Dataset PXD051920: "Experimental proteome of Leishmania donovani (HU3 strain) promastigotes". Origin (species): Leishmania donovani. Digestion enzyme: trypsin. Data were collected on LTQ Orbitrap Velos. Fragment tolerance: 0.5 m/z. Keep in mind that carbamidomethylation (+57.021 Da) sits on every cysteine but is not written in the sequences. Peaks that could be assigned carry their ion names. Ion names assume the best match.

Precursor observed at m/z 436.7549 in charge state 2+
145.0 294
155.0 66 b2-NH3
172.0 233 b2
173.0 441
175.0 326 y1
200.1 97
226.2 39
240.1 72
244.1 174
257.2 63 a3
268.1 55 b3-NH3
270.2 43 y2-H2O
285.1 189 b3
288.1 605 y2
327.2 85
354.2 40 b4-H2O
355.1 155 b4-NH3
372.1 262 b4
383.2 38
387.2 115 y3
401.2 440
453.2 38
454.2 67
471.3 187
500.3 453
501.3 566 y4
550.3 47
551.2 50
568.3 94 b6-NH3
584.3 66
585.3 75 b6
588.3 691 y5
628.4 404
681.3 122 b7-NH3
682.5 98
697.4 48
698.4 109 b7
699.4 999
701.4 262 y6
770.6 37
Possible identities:
* GNLSNVIR (high, 99%)
Modifications: none | Chemical formula: C36H65N13O12 | Theoretical neutral mass: 871.4876 Da | Precursor mass error: +8.8 ppm | Order taken from the database: G1-N2